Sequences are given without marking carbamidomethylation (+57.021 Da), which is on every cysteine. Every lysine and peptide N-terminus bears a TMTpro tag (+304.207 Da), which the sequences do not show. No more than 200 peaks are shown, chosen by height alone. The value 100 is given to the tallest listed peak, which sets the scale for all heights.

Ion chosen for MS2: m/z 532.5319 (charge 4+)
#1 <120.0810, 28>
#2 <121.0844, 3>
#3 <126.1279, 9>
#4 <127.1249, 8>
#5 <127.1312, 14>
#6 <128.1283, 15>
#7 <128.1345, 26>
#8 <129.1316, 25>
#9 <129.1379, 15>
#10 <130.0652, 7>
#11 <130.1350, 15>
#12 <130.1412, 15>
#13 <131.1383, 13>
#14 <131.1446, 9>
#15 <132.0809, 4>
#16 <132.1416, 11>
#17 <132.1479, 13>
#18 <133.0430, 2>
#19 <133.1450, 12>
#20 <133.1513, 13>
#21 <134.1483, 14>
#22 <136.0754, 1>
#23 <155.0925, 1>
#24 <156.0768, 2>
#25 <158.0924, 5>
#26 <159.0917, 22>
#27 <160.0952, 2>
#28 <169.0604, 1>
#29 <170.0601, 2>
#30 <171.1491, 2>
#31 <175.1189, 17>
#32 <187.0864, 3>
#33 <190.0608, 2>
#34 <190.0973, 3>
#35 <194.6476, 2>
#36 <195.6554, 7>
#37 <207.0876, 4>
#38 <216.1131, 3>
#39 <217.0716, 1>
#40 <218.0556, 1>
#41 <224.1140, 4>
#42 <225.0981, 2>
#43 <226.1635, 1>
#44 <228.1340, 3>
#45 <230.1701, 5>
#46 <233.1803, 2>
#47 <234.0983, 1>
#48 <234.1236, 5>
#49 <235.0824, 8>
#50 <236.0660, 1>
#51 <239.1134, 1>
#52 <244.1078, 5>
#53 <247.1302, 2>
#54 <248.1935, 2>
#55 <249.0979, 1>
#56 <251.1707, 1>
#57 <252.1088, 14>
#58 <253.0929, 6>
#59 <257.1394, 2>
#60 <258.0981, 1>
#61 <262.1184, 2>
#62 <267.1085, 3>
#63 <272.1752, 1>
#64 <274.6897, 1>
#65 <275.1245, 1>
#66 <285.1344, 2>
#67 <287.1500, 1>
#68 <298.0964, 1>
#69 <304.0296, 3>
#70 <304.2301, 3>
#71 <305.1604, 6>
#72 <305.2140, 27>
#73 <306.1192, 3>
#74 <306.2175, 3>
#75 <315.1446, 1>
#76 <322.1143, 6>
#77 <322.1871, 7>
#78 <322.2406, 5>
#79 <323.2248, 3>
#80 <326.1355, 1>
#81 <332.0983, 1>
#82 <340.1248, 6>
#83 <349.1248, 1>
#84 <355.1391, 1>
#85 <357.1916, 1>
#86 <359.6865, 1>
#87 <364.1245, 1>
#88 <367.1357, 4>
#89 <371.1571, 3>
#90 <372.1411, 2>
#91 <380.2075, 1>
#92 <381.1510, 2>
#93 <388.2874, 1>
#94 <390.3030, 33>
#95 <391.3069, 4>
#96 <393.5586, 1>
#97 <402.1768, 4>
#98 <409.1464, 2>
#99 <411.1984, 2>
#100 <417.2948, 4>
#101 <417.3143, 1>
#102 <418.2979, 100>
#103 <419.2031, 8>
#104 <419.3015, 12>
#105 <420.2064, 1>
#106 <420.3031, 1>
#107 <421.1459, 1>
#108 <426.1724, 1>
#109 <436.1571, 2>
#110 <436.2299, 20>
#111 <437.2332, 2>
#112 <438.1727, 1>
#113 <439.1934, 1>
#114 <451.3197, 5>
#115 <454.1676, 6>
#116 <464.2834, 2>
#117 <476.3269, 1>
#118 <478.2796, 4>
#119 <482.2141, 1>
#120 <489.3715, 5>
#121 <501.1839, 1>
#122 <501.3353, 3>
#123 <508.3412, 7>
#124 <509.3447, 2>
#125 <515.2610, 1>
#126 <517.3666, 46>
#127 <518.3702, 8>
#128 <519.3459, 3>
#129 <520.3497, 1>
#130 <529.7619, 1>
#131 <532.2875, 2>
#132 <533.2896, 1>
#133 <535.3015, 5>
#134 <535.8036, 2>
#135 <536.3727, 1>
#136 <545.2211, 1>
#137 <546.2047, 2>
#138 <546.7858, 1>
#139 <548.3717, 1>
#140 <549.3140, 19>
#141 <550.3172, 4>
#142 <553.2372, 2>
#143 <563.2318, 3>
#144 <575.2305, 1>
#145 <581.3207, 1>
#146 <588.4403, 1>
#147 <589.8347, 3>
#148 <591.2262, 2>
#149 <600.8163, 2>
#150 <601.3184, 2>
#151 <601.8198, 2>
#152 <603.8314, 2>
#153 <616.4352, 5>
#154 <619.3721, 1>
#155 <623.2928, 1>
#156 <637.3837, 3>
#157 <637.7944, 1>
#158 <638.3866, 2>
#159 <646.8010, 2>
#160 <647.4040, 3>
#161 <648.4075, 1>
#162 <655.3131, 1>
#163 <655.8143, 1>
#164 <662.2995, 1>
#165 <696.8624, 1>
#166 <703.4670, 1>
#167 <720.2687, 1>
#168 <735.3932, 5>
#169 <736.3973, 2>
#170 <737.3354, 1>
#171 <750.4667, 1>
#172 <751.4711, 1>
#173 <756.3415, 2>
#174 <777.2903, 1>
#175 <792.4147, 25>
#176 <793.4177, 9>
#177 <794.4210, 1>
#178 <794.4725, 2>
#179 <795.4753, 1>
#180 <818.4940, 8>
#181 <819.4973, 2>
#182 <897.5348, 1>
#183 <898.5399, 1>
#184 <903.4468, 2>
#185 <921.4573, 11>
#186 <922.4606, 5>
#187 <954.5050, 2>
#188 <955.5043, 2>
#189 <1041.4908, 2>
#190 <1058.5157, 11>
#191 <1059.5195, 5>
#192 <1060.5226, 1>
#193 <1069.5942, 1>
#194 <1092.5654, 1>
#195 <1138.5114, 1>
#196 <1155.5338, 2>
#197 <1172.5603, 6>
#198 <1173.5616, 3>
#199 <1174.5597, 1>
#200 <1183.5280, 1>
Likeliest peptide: IVVSDHNHEGWLNFR
Confidence: confident, 99%
Calculated mass: 2126.0982 Da; Precursor mass error: +0.1 ppm; Share of listed intensity explained: 79%; Bonds covered: 14 of 14; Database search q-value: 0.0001; Neutral mass: 2126.098 Da; Residues the ladder does not order: none
Fragment annotation: y1 175.12, y2 322.19, y3 436.23, y4 549.31, y5 735.39, y6 792.41, y7 921.46, y8 1058.52, y8 2+ 529.76, y9 1172.56, y10 2+ 655.31, y12 2+ 756.34, b1 418.30, b2 517.37, b3 616.44, b4 703.47, b5 818.49, b6 2+ 478.28, b7 1069.59, b7 2+ 535.30, b8 2+ 603.83, b10 2+ 696.86, y1-NH3 158.09, y2-NH3 305.16, y3-NH3 419.20, y5-NH3 2+ 359.69, y7-H2O 903.45, y8-NH3 1041.49, y9-NH3 1155.53, y10-NH3 2+ 646.80, a1 390.30, a2 489.37, a3 588.44, GW-CO internal 216.11, HN-CO internal 224.11, DH-CO internal 225.10, LN internal 228.13, NF-CO internal 234.12, HE-CO internal 239.11, GW internal 244.11, HE-H2O internal 249.10, HN internal 252.11, DH internal 253.09, NF internal 262.12, HE internal 267.11, SDH-H2O internal 322.11, SDH internal 340.12, GWL internal 357.19, DHN internal 367.14, NHE internal 381.15, NHEG internal 438.17, VSDH internal 439.19, SDHN internal 454.17, imm F 120.08, imm W 159.09, tag ion 305.21, tag reporter 126.13, tag reporter 127.12, tag reporter 127.13, tag reporter 128.13, tag reporter 128.13, tag reporter 129.13, tag reporter 129.14, tag reporter 130.14, tag reporter 130.14, tag reporter 131.14, tag reporter 131.14, tag reporter 132.14, tag reporter 132.15, tag reporter 133.15, tag reporter 133.15, tag reporter 134.15, imm F iso1 121.08, imm W iso1 160.10, tag ion iso1 306.22, a1 iso1 391.31, b1 iso1 419.30, y3-NH3 iso1 420.21, b1 iso2 420.30, y3 iso1 437.23, b2 iso1 518.37, b7 2+ iso1 535.80, y4 iso1 550.32, y10 2+ iso1 655.81, y5 iso1 736.40, y6 iso1 793.42, y6 iso2 794.42, b5 iso1 819.50, y7 iso1 922.46, y8 iso1 1059.52, y8 iso2 1060.52, y9 iso1 1173.56, y9 iso2 1174.56
Apparently also in the isolation window: ITQFCHHFLEGK [z=4] - y1 451.32, y2 508.34, b2 519.35, y3 637.38, b3 647.40, y4 750.47, b4 794.47, y5 897.53, b5 954.51

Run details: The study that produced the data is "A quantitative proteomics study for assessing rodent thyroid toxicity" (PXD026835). The analysed material came from Rattus norvegicus. Sample conditions: strain: Wistar (RjHan:WI), male; material: liver; fraction: 2. Proteolysis was carried out with trypsin. Spectra from Q Exactive HF, fragmentation method HCD.